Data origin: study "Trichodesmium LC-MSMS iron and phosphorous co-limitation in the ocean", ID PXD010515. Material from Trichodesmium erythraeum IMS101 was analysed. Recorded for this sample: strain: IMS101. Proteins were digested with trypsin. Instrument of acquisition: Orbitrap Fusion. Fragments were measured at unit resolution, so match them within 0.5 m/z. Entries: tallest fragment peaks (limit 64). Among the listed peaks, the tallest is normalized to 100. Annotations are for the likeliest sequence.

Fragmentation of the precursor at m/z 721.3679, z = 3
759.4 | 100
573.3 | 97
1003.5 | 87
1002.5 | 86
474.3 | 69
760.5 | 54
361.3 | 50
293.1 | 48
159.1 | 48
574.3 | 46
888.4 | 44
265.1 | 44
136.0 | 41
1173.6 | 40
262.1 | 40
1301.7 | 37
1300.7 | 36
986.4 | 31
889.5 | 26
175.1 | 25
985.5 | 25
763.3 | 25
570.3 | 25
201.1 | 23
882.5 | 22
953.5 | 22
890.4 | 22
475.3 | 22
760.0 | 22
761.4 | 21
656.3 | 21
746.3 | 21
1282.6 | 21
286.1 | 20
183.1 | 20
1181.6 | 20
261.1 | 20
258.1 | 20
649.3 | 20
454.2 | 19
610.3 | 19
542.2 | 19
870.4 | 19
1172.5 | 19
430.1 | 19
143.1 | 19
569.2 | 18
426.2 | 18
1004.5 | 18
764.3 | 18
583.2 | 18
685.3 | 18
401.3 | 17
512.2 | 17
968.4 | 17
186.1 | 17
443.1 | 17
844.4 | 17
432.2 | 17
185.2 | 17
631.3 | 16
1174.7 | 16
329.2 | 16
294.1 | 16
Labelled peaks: 136.0 is immonium Y, 159.1 is immonium W, 175.1 is y1, 262.1 is y2, 265.1 is a2, 293.1 is b2, 361.3 is y3, 474.3 is y4, 475.3 is y4+i, 573.3 is y5, 574.3 is y5+i, 631.3 is b6-H2O, 649.3 is b6, 746.3 is b7-NH3, 759.4 is y6, 763.3 is b7, 844.4 is b8-H2O, 870.4 is y7-H2O, 888.4 is y7, 889.5 is y7+i, 985.5 is y8-NH3 or b19-H2O(2+), 1002.5 is y8, 1172.5 is y10, 1282.6 is y12-H2O, 1300.7 is y12, 1301.7 is y12+i
Call: YEVAADNVGAGINEWVLVSR (very high, 99%)
Modifications: none
Theoretical neutral mass: 2161.0804 Da
Matched intensity: 55%
Cleavages seen: 13 of 19
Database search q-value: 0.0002
Protein match: Carboxysome shell vertex protein CcmL (ccmL, Q10XY2)
Neutral mass: 2161.082 Da
Order taken from the database: Y1-E2, V3-D6, G9-A10, G11-I12